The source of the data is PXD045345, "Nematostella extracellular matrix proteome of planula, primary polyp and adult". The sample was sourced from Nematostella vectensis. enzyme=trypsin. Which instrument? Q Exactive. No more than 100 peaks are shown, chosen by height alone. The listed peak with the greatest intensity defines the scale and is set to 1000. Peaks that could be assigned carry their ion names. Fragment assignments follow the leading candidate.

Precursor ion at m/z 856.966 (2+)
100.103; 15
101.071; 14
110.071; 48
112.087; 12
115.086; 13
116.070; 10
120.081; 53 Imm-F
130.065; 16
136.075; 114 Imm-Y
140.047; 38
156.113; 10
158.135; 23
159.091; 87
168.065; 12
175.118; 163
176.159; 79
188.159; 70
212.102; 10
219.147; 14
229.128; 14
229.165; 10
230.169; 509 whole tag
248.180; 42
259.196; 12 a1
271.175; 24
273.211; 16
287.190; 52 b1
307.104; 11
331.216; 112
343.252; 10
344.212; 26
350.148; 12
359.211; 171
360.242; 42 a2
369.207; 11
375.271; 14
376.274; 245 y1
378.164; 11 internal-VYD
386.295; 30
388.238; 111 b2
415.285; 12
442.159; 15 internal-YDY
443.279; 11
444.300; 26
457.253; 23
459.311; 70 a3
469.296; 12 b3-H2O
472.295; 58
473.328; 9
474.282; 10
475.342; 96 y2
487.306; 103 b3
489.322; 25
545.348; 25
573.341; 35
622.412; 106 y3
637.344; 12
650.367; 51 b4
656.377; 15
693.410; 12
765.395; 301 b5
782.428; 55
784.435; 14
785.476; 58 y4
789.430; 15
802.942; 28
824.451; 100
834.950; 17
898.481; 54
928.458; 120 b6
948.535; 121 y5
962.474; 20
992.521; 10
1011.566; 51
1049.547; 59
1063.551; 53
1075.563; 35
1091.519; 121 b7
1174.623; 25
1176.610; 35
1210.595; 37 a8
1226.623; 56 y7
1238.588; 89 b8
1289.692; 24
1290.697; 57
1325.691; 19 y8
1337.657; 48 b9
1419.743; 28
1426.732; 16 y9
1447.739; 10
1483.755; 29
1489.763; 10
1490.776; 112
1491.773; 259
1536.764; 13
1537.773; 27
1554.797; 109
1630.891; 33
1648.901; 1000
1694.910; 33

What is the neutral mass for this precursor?
The neutral mass is 1711.917 Da, from (m/z − 1.00728) × 2.

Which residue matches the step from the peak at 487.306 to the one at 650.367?
Gap of 163.061 observed, consistent with residue mass 163.063 for tyrosine (Y).

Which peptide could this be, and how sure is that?
(tmt)-GTVYDYYFVK(tmt)
P(correct): 0.99

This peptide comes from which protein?
Dynein axonemal heavy chain 7 (NEMVEDRAFT_v1g246369, A7SNG1), residues 1918 to 1927.

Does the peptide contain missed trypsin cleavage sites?
Missed cleavages: none.

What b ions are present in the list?
b1, b2, b3, b4, b5, b6, b7, b8 and b9.

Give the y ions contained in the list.
y1, y2, y3, y4, y5, y7, y8 and y9.